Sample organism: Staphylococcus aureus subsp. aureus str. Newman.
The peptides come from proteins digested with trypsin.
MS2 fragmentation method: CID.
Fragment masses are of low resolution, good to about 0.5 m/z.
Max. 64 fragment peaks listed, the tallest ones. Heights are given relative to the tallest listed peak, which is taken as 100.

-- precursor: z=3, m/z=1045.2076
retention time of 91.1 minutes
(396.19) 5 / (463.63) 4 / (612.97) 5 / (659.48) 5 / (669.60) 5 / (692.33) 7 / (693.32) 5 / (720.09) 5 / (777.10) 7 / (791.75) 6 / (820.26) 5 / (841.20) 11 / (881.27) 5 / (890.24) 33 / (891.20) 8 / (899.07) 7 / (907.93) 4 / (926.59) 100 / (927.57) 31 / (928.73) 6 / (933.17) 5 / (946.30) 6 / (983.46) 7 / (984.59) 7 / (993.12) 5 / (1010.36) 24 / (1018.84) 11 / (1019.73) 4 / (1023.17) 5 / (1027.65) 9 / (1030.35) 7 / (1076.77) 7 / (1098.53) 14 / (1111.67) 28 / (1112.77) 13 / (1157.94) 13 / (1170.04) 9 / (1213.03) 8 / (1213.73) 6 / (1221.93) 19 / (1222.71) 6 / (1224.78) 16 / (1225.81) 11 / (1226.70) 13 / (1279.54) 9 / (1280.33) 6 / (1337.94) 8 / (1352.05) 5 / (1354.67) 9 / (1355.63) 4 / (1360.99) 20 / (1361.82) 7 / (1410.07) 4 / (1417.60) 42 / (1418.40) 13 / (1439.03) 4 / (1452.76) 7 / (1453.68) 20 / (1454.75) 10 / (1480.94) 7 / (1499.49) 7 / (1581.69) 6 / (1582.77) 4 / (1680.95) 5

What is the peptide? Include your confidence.
1. HYLYDQYDQQVGANTIIK[Carbamidomethyl]PGLQASVVR: 90%

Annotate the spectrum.
659.48 = y(6), 926.59 = y(9), 1111.67 = y(10), 1224.78 = y(11), 612.97 = y(11)++, 669.60 = y(12)++, 1439.03 = y(13), 720.09 = y(13)++, 777.10 = y(14)++, 1680.95 = y(16), 841.20 = y(16)++, 1018.84 = y(19)++, 1157.94 = y(21)++, 1221.93 = y(22)++, 1279.54 = y(23)++, 1360.99 = y(24)++, 1417.60 = y(25)++, 692.33 = b(5), 983.46 = b(7), 1098.53 = b(8), 1226.70 = b(9), 1354.67 = b(10), 1453.68 = b(11), 1581.69 = b(13), 899.07 = b(15)++, 396.19 = b(3)-H2O, 890.24 = y(17)++ or b(15)-H2O++, 1213.03 = y(22)-H2O++ or y(22)-NH3++, 927.57 = y(9) iso1, 1112.77 = y(10) iso1, 1225.81 = y(11) iso1, 1355.63 = b(10) iso1, 1454.75 = b(11) iso1, 1582.77 = b(13) iso1

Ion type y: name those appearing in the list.
y6, y9, y10, y11, y12, y13, y14, y16, y19, y21, y22, y23, y24 and y25.

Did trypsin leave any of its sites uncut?
None were missed.